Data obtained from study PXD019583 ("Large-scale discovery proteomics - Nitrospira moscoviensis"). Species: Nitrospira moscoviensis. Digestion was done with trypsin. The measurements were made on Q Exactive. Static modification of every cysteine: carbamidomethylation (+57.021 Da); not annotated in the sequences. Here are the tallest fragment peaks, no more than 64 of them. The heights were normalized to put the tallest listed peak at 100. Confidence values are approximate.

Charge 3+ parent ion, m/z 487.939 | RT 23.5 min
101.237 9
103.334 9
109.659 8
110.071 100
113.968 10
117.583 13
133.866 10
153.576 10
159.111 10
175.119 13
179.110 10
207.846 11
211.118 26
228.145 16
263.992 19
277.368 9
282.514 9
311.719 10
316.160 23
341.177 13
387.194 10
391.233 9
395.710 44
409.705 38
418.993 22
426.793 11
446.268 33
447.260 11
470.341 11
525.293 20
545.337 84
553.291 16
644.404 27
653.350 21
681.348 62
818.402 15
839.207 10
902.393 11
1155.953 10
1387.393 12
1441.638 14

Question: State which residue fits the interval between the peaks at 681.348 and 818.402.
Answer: Spacing 137.054 -> histidine (H), residue mass 137.059.

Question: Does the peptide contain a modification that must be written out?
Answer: No, none.

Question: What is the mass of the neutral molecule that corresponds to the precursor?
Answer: 1460.795 Da, calculated as (m/z − 1.00728) × 3.

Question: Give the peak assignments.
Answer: 175.12 is y1 +R, 446.27 is y4 +ITG, 545.34 is y5 +V, 644.40 is y6 +V, 391.23 is y7^2 +H, 228.15 is b2 +AR, 553.29 is b5 +PPM, 681.35 is b6 +Q, 341.18 is b6^2, 818.40 is b7 +H, 409.71 is b7^2, 316.16 is y3-NH3, 211.12 is b2-NH3, 525.29 is a5, 653.35 is a6, 110.07 is imm H

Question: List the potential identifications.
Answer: ARPPMQHVVITGR (confident)